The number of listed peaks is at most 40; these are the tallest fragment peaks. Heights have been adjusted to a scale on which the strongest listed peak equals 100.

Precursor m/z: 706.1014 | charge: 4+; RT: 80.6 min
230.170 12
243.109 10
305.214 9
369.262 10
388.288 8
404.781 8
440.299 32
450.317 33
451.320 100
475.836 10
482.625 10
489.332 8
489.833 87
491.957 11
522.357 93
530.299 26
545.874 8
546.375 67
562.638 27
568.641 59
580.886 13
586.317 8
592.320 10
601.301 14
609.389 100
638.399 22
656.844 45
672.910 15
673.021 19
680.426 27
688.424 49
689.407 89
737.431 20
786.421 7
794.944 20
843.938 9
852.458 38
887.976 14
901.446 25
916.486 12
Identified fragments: 451.320 -> y1; 522.357 -> y2; 609.389 -> y3; 680.426 -> y4; 369.262 -> b1²⁺; 404.781 -> b2²⁺; 440.299 -> b3²⁺; 489.833 -> b4²⁺; 546.375 -> b5²⁺; 580.886 -> b6-H3PO4²⁺; 638.399 -> b7-H3PO4²⁺; 786.421 -> b9-H3PO4²⁺; 843.938 -> b10-H3PO4²⁺; 901.446 -> b11-H3PO4²⁺; 243.109 -> internal-AGN; 305.214 -> cleaved tag
Plausible peptides:
1) [TMTpro]-K[TMTpro]AAVLS[Phospho]DS[Phospho]EDDAGNASAK[TMTpro] [99%]
PTMs: a TMTpro tag on the N-terminus, a TMTpro tag on K1, phosphorylation on S6, phosphorylation on S8 and a TMTpro tag on K18 | Chemical formula: C94[13C]21H194N24[15N]6O46P2 | Error: -0.0 ppm | Cleavages seen: 9 of 17 | From protein: Protein IWS1 homolog (Iws1, Q8C1D8) | Location: 338-355 | Organism: Mus musculus | Measured neutral mass: 2820.376 Da | Stretches of unproven order: S6-N14

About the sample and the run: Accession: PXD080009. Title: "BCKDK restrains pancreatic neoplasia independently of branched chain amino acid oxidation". Sample organism: Mus musculus. Recorded for this sample: material: pancreas tissue; extract: phosphopeptide enrichment (Fe-NTA). Peptides were generated by digestion with trypsin. Acquired on Orbitrap Fusion Lumos with HCD.